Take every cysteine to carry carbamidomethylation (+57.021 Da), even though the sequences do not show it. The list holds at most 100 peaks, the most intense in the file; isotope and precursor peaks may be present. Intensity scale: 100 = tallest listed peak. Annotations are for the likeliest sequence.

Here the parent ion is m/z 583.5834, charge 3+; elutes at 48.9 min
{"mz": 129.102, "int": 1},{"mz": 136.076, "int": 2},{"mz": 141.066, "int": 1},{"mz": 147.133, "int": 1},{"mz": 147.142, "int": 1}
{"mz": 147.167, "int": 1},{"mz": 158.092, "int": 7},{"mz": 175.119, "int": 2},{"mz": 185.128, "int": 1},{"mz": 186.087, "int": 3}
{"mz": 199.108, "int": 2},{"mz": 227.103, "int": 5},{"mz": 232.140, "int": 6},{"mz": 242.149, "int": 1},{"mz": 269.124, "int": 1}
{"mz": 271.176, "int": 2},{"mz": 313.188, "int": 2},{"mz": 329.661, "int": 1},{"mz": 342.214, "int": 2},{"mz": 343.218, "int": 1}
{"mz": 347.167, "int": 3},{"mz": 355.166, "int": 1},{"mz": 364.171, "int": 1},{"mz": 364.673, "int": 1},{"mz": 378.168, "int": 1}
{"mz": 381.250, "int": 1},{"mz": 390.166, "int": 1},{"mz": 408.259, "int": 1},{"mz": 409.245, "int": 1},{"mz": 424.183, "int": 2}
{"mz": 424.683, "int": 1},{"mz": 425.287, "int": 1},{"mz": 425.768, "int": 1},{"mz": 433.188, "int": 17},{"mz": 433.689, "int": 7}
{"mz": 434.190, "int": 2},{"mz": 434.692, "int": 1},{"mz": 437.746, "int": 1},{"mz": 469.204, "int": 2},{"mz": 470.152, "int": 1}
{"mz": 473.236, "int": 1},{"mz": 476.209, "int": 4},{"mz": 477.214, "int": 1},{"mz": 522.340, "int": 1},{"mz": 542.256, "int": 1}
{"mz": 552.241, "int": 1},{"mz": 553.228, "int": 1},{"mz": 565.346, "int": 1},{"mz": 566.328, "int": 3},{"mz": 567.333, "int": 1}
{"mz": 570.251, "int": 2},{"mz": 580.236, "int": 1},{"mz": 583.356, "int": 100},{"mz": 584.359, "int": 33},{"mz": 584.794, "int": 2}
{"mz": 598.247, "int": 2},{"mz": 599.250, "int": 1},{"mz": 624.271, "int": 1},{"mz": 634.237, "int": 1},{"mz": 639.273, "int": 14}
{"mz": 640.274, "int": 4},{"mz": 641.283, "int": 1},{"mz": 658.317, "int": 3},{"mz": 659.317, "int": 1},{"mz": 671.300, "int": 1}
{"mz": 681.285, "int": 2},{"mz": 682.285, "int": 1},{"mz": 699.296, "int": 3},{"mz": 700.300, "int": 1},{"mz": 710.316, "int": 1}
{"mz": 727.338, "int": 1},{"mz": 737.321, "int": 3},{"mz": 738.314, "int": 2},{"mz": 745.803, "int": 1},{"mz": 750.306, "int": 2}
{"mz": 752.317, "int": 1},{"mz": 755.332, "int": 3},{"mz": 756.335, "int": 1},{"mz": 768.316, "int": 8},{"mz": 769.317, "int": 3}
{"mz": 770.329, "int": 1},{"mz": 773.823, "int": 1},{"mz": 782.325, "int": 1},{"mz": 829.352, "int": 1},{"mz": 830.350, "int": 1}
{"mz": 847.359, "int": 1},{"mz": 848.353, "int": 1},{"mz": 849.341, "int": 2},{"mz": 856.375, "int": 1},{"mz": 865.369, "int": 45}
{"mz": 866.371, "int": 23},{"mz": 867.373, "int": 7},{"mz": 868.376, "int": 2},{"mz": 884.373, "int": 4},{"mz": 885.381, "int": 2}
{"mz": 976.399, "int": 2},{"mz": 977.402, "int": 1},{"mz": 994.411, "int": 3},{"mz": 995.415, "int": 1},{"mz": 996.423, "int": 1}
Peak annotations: 865.369: y7; 866.371: y7 13C; 433.188: y7++; 639.273: y5; 768.316: y6; 867.373: y7 13C2; 433.689: y7++ 13C; 158.092: a2; 232.140: y2; 227.103: int EP; 476.209: y4; 640.274: y5 13C; 884.373: b9; 755.332: b8; 186.087: b2; 658.317: b7; 994.411: y8; 347.167: y3; 769.317: y6 13C; 737.321: b8-H2O; 976.399: y8-H2O; 750.306: y6-H2O; 199.108: int EP-CO; 175.119: y1; 424.183: y7-H2O++; 868.376: y7 13C3; 885.381: b9 13C; 136.076: Y immonium; 434.190: y7++ 13C2; 329.661: b7++; 634.237: int PEYED; 995.415: y8 13C; 756.335: b8 13C; 641.283: y5 13C2; 378.168: b8++; 727.338: a8; 477.214: y4 13C; 659.317: b7 13C; 269.124: b3-H2O; 424.683: y7-H2O++ 13C; 977.402: y8-H2O 13C; 856.375: a9; 434.692: y7++ 13C3; 773.823: y14-NH3++; 782.325: y14++; 390.166: int PEY; 996.423: y8 13C2; 847.359: y7-H2O
Call: NATKAGDD[-18.0106]EPEYEDGR [probable, 85%]; else something unlisted [unlikely, 15%]
Formula: C71H105N21O31
Mass error: -0.1 ppm
Explained intensity: 52%
Bond coverage: 10 of 15
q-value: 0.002
From protein: DNA (cytosine-5)-methyltransferase 3A (DNMT3A, Q9Y6K1)
Protein's organism: Homo sapiens

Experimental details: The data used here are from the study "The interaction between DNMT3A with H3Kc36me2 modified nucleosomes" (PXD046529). Biological source: Homo sapiens. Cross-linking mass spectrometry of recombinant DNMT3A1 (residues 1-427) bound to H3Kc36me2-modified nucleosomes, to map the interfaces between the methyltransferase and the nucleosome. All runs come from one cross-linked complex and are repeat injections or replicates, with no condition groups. Recorded for this sample: material: recombinant DNMT3A1 (1-427) in complex with H3Kc36me2 nucleosomes; treatment: EDC/sulfo-NHS cross-linking; extract: gel bands above DNMT3A1 1-427, tryptic digest. The digest was prepared with trypsin. The mass spectrometer was Orbitrap Fusion Lumos.